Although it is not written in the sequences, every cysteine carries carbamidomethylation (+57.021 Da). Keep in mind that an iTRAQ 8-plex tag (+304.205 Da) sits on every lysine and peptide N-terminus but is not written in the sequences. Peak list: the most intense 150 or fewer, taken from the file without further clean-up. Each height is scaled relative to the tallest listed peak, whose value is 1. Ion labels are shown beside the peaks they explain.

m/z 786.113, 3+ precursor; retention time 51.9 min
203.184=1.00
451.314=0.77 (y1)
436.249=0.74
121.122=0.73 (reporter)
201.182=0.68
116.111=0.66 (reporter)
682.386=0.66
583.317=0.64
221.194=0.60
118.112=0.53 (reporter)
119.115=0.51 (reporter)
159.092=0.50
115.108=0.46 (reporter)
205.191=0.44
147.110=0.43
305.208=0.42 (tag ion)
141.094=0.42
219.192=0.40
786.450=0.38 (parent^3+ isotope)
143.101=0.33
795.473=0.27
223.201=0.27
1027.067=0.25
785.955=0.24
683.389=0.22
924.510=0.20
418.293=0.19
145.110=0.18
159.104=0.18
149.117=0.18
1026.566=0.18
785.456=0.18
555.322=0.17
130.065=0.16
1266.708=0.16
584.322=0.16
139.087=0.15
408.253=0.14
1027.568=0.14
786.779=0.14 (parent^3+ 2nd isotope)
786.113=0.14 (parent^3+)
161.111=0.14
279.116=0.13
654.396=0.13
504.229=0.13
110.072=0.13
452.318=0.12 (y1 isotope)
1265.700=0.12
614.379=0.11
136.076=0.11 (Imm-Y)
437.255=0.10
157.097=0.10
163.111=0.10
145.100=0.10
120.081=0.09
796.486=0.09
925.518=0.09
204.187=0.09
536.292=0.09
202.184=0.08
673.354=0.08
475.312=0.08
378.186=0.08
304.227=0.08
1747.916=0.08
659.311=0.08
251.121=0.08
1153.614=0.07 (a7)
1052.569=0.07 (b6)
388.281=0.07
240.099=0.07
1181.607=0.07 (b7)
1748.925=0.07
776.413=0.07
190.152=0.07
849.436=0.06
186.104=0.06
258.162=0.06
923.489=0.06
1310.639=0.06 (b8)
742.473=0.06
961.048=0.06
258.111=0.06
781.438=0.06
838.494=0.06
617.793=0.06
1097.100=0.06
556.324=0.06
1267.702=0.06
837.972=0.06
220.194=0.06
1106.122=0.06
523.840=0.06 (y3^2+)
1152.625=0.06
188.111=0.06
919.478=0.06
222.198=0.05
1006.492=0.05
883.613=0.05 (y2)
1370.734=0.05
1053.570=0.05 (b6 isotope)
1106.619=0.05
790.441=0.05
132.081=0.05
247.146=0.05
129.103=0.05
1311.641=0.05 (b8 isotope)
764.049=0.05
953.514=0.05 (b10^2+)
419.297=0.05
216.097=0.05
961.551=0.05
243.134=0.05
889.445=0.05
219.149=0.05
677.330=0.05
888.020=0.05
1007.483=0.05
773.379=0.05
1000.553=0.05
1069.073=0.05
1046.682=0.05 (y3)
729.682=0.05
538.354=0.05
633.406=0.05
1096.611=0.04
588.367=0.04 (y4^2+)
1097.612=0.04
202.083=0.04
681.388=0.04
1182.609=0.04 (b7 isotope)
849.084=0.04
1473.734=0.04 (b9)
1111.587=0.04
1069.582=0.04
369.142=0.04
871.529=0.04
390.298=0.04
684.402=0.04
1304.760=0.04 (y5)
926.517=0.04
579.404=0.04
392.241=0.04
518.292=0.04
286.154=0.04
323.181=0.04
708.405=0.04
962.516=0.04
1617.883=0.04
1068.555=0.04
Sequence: TLIPCYEEYKK
Estimated confidence: 90%
Molecular formula: C87[13C]21H174N23[15N]3O29S
Calculated monoisotopic mass: 2355.3276 Da
Matched intensity: 26%
Cleavages seen: 5 of 10
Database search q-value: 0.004
Measured neutral mass: 2355.317 Da
Order not shown by the fragments: T1-Y6

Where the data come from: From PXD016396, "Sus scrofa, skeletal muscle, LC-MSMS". The sample was prepared from Sus scrofa domesticus. Sample conditions: run type: fraction series; strain: Duroc x Landrace x Large White crossbred; material: longissimus dorsi skeletal muscle; multiplexed diets: control (1.31% lysine), lysine deficiency (0.83% lysine), lysine rescue, pooled reference; fraction: 12. The proteins were cleaved with trypsin. MS/MS on Orbitrap Fusion, fragmentation by HCD.